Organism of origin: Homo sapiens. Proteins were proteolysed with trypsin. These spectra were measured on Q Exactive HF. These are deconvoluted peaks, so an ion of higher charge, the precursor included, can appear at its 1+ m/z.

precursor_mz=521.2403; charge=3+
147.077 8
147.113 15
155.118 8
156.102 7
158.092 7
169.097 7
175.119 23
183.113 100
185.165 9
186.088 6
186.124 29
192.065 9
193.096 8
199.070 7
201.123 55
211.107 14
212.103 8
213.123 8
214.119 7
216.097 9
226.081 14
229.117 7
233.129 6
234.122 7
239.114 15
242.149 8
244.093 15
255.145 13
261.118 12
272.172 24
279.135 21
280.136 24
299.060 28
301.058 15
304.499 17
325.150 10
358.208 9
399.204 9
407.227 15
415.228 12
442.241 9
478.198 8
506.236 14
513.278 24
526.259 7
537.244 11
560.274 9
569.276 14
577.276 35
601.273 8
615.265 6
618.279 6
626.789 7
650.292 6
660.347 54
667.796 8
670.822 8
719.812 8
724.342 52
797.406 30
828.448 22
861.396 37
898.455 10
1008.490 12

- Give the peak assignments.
  y1 +R 175.119, y2 +P 272.172, y4 +SM(ox) 506.236, y5 +A 577.276, y6 +F 724.342, y7 +H 861.396, b2 +EV 229.117, y1-17 158.092, y2-17 255.145, y4-64 442.241, y5-64 513.278, y5-18^2+ 280.136, y6-64 660.347, y7-64 797.406, y8-64 898.455, y9-17^2+ 537.244, y10-18^2+ 601.273, b2-18 211.107, b3-18 325.150, a2 201.123

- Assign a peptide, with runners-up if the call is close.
  EVNEQTHFASM(ox)PR
Estimated probability: 99%

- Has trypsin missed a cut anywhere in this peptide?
  It has none.